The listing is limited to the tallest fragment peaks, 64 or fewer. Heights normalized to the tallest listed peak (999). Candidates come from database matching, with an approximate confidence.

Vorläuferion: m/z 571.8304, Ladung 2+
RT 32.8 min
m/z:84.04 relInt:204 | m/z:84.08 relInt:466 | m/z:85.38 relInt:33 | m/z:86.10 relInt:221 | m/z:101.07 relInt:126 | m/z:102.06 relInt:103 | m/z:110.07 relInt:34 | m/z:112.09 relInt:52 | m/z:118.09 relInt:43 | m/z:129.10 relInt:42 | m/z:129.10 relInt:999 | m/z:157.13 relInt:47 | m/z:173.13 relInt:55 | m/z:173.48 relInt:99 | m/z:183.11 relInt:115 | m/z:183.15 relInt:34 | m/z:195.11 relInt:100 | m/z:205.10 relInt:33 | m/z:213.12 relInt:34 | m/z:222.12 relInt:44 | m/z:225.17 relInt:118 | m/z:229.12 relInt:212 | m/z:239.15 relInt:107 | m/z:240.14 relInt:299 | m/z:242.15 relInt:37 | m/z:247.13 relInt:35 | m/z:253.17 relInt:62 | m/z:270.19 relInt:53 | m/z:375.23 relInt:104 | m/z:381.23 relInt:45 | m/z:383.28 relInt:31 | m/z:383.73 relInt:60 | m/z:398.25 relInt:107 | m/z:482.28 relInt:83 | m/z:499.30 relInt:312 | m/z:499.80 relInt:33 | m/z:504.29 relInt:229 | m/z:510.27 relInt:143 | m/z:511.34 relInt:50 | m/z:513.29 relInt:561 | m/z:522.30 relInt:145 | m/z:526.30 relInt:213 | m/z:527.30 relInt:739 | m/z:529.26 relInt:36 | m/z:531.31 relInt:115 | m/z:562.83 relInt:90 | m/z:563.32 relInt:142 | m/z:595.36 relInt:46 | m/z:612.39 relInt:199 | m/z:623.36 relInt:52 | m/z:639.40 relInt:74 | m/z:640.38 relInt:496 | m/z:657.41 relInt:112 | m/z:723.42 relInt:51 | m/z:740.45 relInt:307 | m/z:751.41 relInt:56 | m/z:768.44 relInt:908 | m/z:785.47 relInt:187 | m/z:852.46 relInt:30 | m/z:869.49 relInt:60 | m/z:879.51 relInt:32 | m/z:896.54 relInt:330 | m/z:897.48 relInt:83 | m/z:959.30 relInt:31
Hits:
- RLQEIQKEV - almost certain, 99%
Modified residues: none; Molecular formula: C49H87N15O16; Calculated mass: 1141.6455 Da; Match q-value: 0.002; Neutral mass: 1141.646 Da; Stretches of unproven order: R1-L2
Annotated peaks:
  84.04 imm(E-H2O)
  84.08 imm(K-NH3)
  86.10 imm(L/I)
  101.07 imm(Q)
  102.06 imm(E)
  112.09 imm(R-NH3)
  118.09 y1
  229.12 y2-H2O
  242.15 int. LQ
  247.13 y2
  253.17 b2-NH3
  270.19 b2
  375.23 y3
  381.23 b3-NH3
  398.25 b3
  499.30 a4
  504.29 b8-H2O²⁺
  510.27 b4-NH3
  513.29 b8²⁺
  527.30 b4
  562.83 precursor-H2O²⁺
  563.32 precursor-NH3²⁺
  612.39 a5
  623.36 b5-NH3
  640.38 b5
  740.45 a6
  751.41 b6-NH3
  768.44 b6
  879.51 b7-NH3
  896.54 b7

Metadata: This sample is of Homo sapiens origin. Experimental condition: run type: fraction series; strain: SK-N-MC expressing HLA-A*02:01; material: cells; health: Ewing sarcoma; treatment: interferon gamma; dose: 100 IU/mL; time: 24 h; extract: HLA class I peptides (bb7.2 immunoprecipitation); fraction: 3. The peptides went into the measurement without being digested by a protease. Spectra were recorded on Orbitrap Fusion using HCD fragmentation.